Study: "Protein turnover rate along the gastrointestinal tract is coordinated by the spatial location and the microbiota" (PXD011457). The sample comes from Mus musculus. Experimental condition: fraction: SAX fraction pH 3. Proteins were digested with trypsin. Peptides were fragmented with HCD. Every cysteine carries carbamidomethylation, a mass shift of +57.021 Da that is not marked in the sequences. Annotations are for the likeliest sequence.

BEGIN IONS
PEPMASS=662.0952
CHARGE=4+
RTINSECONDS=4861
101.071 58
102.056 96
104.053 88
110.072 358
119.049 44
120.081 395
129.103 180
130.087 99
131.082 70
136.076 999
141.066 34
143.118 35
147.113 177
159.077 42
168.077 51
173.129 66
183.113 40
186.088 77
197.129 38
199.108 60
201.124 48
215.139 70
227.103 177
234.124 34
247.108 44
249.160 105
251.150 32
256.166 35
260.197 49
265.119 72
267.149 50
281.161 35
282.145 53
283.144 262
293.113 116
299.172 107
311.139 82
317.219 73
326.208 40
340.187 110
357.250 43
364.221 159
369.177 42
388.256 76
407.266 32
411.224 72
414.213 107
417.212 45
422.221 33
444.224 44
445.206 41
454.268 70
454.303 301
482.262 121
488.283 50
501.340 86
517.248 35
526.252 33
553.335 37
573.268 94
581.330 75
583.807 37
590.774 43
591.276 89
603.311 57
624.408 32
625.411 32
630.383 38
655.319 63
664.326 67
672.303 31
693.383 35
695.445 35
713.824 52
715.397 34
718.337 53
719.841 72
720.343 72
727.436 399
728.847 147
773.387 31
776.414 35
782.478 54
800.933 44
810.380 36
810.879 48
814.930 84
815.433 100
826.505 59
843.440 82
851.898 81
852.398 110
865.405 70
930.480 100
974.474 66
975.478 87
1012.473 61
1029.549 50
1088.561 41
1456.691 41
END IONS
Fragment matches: y1 = 147.113; y3 = 317.219; y4 = 388.256; y5 = 501.340; y6 = 630.383; y7 = 727.436; y7(2+) = 364.221; y8 = 826.505; b3 = 414.213; b11(2+) = 664.326; b12 = 1456.691; b12(2+) = 728.847; b13(2+) = 810.380; y1-H2O = 129.103; y1-NH3 = 130.087; b8-NH3 = 975.478; b11-H2O(2+) = 655.319; b12-H2O(2+) = 719.841; b14-H2O(2+) = 851.898; a2 = 249.160; int. TV-CO = 173.129; int. TV-H2O = 183.113; int. VP = 197.129; int. PE-CO = 199.108; int. TV = 201.124; int. PE = 227.103; int. YT-H2O = 247.108; int. IAA = 256.166; int. YT = 265.119; int. EY = 293.113; int. PEI = 340.187; int. PEIA = 411.224; int. PEIAA = 482.262; int. PEIAAV = 581.330; Imm-E = 102.056; Imm-H = 110.072; Imm-F = 120.081; Imm-Y = 136.076; b12-H2O(2+) iso1 = 720.343; b13(2+) iso1 = 810.879; b14-H2O(2+) iso1 = 852.398
Candidate peptides:
1. IYHSFRTSSFTEYTVVPEIAAVK [high, 99%]
Modifications: none
Chemical formula: C123H185N29O36
Error: -0.8 ppm
Share of listed intensity explained: 60%
Bonds covered: 11 of 22
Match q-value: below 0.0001
Protein: Alcohol dehydrogenase 6A (class V) (Adh6a, E9Q5Z6)
Protein positions: 138-160
Species: Mus musculus
Precursor neutral mass: 2644.352 Da